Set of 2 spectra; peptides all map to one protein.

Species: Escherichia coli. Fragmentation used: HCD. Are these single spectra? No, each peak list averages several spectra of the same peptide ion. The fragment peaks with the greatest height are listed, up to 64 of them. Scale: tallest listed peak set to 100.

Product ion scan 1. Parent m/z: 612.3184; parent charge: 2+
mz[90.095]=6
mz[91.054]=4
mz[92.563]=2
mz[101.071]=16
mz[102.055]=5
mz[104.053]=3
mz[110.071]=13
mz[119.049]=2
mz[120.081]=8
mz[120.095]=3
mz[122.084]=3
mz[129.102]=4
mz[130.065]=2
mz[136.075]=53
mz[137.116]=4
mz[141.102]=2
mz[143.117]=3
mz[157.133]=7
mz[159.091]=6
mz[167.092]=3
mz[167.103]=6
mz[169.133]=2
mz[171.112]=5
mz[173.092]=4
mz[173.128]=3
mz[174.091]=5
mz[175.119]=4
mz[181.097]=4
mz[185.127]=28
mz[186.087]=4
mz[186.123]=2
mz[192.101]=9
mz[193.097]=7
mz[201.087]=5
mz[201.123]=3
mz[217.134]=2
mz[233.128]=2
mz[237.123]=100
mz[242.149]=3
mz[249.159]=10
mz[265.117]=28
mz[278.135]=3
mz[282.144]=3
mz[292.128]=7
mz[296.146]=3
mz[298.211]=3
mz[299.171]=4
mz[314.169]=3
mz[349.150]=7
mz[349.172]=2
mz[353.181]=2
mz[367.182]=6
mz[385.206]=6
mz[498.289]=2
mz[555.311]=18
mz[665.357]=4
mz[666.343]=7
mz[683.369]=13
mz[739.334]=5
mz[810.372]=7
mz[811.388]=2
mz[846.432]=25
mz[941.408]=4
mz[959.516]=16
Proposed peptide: TYLYQGIAER(+10.01)
Estimated confidence: very high, 99%
Assigned peaks:
101.07: Q immonium
102.06: E immonium
136.08: Y immonium
143.12: GI-28 internal
171.11: GI internal
173.09: AE-28 internal
185.13: y(1)
186.09: QG internal
201.09: AE internal
237.12: a(2)
242.15: GIA internal
265.12: b(2)
292.13: YQ internal
299.17: QGI internal
314.17: y(2)
349.15: YQG internal
385.21: y(3)
498.29: y(4)
555.31: y(5)
665.36: y(6)-18
666.34: y(6)-17
683.37: y(6)
846.43: y(7)
959.52: y(8)

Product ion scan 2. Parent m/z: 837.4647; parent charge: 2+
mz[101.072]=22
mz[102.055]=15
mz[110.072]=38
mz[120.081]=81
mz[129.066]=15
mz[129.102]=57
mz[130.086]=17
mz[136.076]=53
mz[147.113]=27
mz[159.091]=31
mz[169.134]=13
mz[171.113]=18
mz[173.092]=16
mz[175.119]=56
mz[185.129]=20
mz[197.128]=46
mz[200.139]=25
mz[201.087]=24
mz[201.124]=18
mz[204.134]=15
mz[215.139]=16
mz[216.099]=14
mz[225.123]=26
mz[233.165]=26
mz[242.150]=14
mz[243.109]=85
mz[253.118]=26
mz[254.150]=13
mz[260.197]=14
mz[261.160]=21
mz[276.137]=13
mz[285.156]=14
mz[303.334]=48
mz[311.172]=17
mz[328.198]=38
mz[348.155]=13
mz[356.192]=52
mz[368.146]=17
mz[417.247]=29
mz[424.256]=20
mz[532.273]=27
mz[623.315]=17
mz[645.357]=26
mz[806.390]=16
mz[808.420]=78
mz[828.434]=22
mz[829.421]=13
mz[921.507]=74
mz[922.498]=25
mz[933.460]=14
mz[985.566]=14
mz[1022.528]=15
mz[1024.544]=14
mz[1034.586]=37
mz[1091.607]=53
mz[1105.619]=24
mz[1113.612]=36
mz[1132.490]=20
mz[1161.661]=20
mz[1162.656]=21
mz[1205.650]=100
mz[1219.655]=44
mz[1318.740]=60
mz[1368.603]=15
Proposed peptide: GANLVN(+14.02)GLLYIDLER
Estimated confidence: very high, 99%
Assigned peaks:
101.07: a(2)
102.06: E immonium
129.07: b(2)
136.08: Y immonium
175.12: y(1)
243.11: b(3)
285.16: VN(+14.02)G internal
328.20: a(4)
356.19: b(4)
417.25: y(3)
532.27: y(4)
623.32: b(7)-17
645.36: y(5)
808.42: y(6)
921.51: y(7)
922.50: y(7) iso1
1034.59: y(8)
1091.61: y(9)
1219.66: y(10)
1318.74: y(11)

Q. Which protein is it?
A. Small heat shock protein IbpA (ibpA, P0C054).

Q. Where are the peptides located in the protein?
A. TYLYQGIAER (84-93), GANLVNGLLYIDLER (109-123).

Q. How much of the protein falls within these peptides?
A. A total of 25 of 137 residues (18%).